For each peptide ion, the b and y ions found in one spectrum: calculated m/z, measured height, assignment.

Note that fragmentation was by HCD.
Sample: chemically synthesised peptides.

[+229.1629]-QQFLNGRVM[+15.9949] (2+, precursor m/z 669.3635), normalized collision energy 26
166.053 ... 33 <y1>
265.122 ... 21 <y2>
358.229 ... 60 <b1>
478.244 ... 11 <y4>
486.287 ... 38 <b2>
537.306 ... 100 <b7^2+>
586.841 ... 73 <b8^2+>
592.287 ... 14 <y5>
633.356 ... 32 <b3>
705.371 ... 14 <y6>
746.440 ... 33 <b4>
852.440 ... 24 <y7>
860.483 ... 23 <b5>
980.498 ... 21 <y8>

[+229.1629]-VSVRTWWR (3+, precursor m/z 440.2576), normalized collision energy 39
175.119 ... 100 <y1>
324.666 ... 2 <y4^2+>
329.239 ... 38 <b1>
336.224 ... 30 <b4^2+>
361.198 ... 51 <y2>
386.748 ... 18 <b5^2+>
402.717 ... 3 <y5^2+>
416.271 ... 99 <b2>
452.251 ... 5 <y6^2+>
479.787 ... 21 <b6^2+>
495.767 ... 28 <y7^2+>
515.339 ... 27 <b3>
547.278 ... 45 <y3>
572.827 ... 21 <b7^2+>
648.325 ... 53 <y4>
990.527 ... 2 <y7>

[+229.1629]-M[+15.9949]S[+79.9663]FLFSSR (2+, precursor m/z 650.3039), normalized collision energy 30
175.119 ... 77 <y1>
262.151 ... 30 <y2>
349.183 ... 76 <y3>
377.206 ... 25 <b1>
496.251 ... 70 <y4>
544.204 ... 22 <b2>
756.404 ... 100 <y6>
804.356 ... 26 <b4>
923.402 ... 14 <y7>
951.425 ... 19 <b5>

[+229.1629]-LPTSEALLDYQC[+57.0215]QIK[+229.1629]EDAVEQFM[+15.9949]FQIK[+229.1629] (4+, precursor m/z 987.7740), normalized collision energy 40
343.254 ... 48 <b1>
376.276 ... 100 <y1>
489.360 ... 57 <y2>
541.355 ... 7 <b3>
617.418 ... 38 <y3>
628.387 ... 7 <b4>
757.429 ... 45 <b5>
764.487 ... 48 <y4>
828.466 ... 65 <b6>
911.522 ... 10 <y5>
941.551 ... 45 <b7>
1054.635 ... 16 <b8>
1058.591 ... 4 <y6>
1110.111 ... 5 <b15^2+>
1169.661 ... 43 <b9>
1174.632 ... 7 <b16^2+>
1232.146 ... 14 <b17^2+>
1267.664 ... 9 <b18^2+>
1317.198 ... 5 <b19^2+>
1332.725 ... 5 <b10>
1460.783 ... 5 <b11>

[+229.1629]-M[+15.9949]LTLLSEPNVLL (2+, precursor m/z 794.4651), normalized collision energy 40
132.102 ... 3 <y1>
245.186 ... 15 <y2>
377.206 ... 21 <b1>
490.290 ... 16 <b2>
555.350 ... 2 <y5>
591.337 ... 55 <b3>
704.421 ... 100 <b4>
817.505 ... 57 <b5>
904.538 ... 26 <b6>
1033.580 ... 49 <b7>
1244.676 ... 2 <b9>

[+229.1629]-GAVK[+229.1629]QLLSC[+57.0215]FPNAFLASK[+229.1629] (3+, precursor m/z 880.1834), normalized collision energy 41
120.081 ... 24 <imm(F)>
287.192 ... 11 <b1>
358.229 ... 26 <b2>
376.276 ... 48 <y1>
407.781 ... 19 <b4^2+>
457.297 ... 23 <b3>
463.308 ... 82 <y2>
471.810 ... 83 <b5^2+>
528.352 ... 100 <b6^2+>
534.345 ... 91 <y3>
584.895 ... 74 <b7^2+>
628.411 ... 63 <b8^2+>
647.429 ... 59 <y4>
708.426 ... 45 <b9^2+>
781.960 ... 18 <b10^2+>
794.497 ... 34 <y5>
814.555 ... 16 <b4>
830.486 ... 3 <b11^2+>
865.534 ... 17 <y6>
887.508 ... 16 <b12^2+>
923.026 ... 7 <b13^2+>
942.614 ... 23 <b5>
979.577 ... 9 <y7>
1055.698 ... 16 <b6>
1076.630 ... 25 <y8>
1168.782 ... 10 <b7>
1223.699 ... 3 <y9>
1255.814 ... 5 <b8>
1415.844 ... 2 <b9>

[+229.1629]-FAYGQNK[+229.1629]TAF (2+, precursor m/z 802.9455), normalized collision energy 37
166.086 ... 4 <y1>
377.239 ... 100 <b1>
448.276 ... 98 <b2>
611.339 ... 51 <b3>
634.364 ... 38 <b7^2+>
668.361 ... 29 <b4>
684.887 ... 43 <b8^2+>
695.429 ... 35 <y4>
720.406 ... 23 <b9^2+>
796.419 ... 37 <b5>
809.472 ... 38 <y5>
910.462 ... 36 <b6>
937.530 ... 13 <y6>
994.552 ... 56 <y7>
1157.615 ... 36 <y8>
1228.652 ... 44 <y9>

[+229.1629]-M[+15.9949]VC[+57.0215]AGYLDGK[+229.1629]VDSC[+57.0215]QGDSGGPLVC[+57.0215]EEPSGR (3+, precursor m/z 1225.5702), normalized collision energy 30
175.119 ... 5 <y1>
232.140 ... 3 <y2>
377.206 ... 15 <b1>
416.225 ... 50 <y4>
476.274 ... 9 <b2>
545.268 ... 21 <y5>
636.305 ... 6 <b3>
674.310 ... 7 <y6>
707.342 ... 5 <b4>
764.363 ... 4 <b5>
785.412 ... 9 <b10^2+>
834.341 ... 34 <y7>
834.946 ... 11 <b11^2+>
892.460 ... 57 <b12^2+>
927.427 ... 7 <b6>
933.409 ... 10 <y8>
935.976 ... 4 <b13^2+>
1015.991 ... 5 <b14^2+>
1040.511 ... 5 <b7>
1080.020 ... 6 <b15^2+>
1108.531 ... 3 <b16^2+>
1143.546 ... 11 <y10>
1155.538 ... 44 <b8>
1166.045 ... 39 <b17^2+>
1200.568 ... 9 <y11>
1212.559 ... 3 <b9>
1238.071 ... 4 <b19^2+>
1257.589 ... 10 <y12>
1260.586 ... 100 <y22^2+>
1266.582 ... 10 <b20^2+>
1318.100 ... 6 <y23^2+>
1344.621 ... 64 <y13>
1371.651 ... 5 <b22^2+>
1374.642 ... 4 <y24^2+>
1421.185 ... 7 <b23^2+>
1456.174 ... 2 <y25^2+>
1459.648 ... 3 <y14>
1484.684 ... 5 <y26^2+>
1516.670 ... 7 <y15>
1520.203 ... 5 <y27^2+>
1600.218 ... 5 <y28^2+>
1630.243 ... 5 <b26^2+>
1649.752 ... 5 <y29^2+>
1891.791 ... 14 <y18>

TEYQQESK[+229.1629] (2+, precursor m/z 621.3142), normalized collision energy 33
231.098 ... 73 <b2>
376.276 ... 34 <y1>
394.161 ... 7 <b3>
463.308 ... 77 <y2>
522.219 ... 4 <b4>
592.350 ... 88 <y3>
720.409 ... 100 <y4>
848.468 ... 22 <y5>
1011.531 ... 16 <y6>

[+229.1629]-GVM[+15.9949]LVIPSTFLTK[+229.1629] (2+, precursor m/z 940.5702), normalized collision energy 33
287.192 ... 21 <b1>
376.276 ... 68 <y1>
386.260 ... 48 <b2>
477.323 ... 48 <y2>
533.295 ... 18 <b3>
590.407 ... 18 <y3>
646.380 ... 25 <b4>
737.476 ... 10 <y4>
745.448 ... 49 <b5>
838.524 ... 7 <y5>
858.532 ... 49 <b6>
925.556 ... 6 <y6>
1022.608 ... 100 <y7>
1135.692 ... 18 <y8>
1234.761 ... 7 <y9>
1347.845 ... 4 <y10>
1504.865 ... 1 <b12>

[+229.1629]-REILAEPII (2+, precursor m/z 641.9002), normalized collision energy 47
132.102 ... 15 <y1>
245.186 ... 27 <y2>
342.239 ... 7 <y3>
371.245 ... 100 <b4^2+>
386.271 ... 50 <b1>
406.763 ... 86 <b5^2+>
471.281 ... 83 <y4>
515.314 ... 45 <b2>
519.811 ... 98 <b7^2+>
628.398 ... 57 <b3>
655.403 ... 3 <y6>
741.482 ... 73 <b4>
812.519 ... 60 <b5>
941.562 ... 63 <b6>